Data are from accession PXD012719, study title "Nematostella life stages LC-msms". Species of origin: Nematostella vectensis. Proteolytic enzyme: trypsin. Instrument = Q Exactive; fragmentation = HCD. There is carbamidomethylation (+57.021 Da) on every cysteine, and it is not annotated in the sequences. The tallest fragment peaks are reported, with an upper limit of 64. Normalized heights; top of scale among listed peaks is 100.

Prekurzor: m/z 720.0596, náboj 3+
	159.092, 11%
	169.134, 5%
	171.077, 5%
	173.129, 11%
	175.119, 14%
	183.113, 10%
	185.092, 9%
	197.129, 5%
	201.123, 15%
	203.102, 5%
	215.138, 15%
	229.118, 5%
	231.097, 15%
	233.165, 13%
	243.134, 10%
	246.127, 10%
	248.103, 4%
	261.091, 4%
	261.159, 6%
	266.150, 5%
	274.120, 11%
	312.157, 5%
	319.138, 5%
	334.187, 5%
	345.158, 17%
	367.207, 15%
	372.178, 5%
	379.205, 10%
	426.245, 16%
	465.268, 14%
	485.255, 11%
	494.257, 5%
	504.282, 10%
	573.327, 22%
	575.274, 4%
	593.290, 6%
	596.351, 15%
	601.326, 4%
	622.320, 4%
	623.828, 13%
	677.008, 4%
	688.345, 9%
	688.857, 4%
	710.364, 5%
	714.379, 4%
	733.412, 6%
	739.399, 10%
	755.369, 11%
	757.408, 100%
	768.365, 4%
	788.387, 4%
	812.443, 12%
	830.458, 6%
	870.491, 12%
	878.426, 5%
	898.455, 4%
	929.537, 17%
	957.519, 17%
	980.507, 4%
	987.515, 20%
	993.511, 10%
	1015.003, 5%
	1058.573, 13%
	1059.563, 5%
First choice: LFKDPVDTALTSLPSPESLK (confidence 0.90)
Theoretical neutral mass: 2157.1569 Da
Cleavages seen: 9 of 19
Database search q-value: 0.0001
From protein: Phosphoinositide phospholipase C (NEMVEDRAFT_v1g114299, A7SDH9)
Location: 324-343
Protein's organism: Nematostella vectensis
Measured neutral mass: 2157.157 Da
Stretches of unproven order: L1-F2, K3-D4, V6-A9, P14-S15, P16-K20
Ion assignments: a2 233.165 | b2 261.159 | internal DPV 312.157 | y7++ 379.205 | b9-H2O++ 485.255 | b9++ 494.257 | b4 504.282 | y5 573.327 | b5 601.326 | parent-NH3+++ 714.379 | y7-H2O 739.399 | y7 757.408 | y8 870.491 | b8-H2O 898.455 | y9 957.519 | b9 987.515 | y10 1058.573